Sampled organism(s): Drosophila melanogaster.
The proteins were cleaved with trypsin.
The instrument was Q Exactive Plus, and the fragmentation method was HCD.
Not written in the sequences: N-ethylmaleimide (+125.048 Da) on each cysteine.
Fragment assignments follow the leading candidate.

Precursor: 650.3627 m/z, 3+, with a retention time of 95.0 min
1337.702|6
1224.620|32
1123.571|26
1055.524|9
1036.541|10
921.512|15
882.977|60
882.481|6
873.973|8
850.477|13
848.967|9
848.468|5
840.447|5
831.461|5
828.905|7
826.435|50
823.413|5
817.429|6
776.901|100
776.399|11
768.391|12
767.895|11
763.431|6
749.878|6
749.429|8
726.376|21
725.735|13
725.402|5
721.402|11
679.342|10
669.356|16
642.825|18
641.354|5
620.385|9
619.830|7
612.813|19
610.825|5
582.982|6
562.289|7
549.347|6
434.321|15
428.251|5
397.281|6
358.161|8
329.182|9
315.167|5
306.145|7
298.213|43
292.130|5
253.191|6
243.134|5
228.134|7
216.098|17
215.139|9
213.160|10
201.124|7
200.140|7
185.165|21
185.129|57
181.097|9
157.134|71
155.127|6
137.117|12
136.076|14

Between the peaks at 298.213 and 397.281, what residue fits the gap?
The peaks are 99.068 apart, matching valine (V) with residue mass 99.068.

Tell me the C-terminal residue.
That is lysine (K).

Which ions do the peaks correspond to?
mz,ion
137.12,y1-H2O
155.13,y1
157.13,a2
185.13,b2
185.17,int. LV-CO
200.14,int. NL-CO
201.12,int. VT
213.16,int. LV
215.14,int. LT
216.10,int. TN
228.13,int. NL
298.21,b3
315.17,int. VTN
329.18,int. TNL
397.28,b4
428.25,int. LVTN
434.32,y3
549.35,y4
562.29,y10++
612.81,y11++
620.39,y5
669.36,y12++
726.38,y13++
749.43,y6
767.90,y14-H2O++
768.39,y14-NH3++
776.90,y14++
817.43,y15-H2O++
826.44,y15++
850.48,y7
873.97,y16-H2O++
882.98,y16++
921.51,y8
1036.54,y9
1123.57,y10
1224.62,y11
1337.70,y12

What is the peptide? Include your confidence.
AILVTNLTSDATEADLR[Label:13C(6)15N(4)]K[Label:13C(6)15N(2)]
Certainty: 0.99

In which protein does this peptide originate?
DNA-binding protein modulo (mod, P13469), residues 421 to 438.

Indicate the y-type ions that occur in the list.
y1, y3, y4, y5, y6, y7, y8, y9, y10, y11, y12, y13, y14, y15 and y16.

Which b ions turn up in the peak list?
b2, b3 and b4.

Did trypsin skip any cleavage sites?
Zero.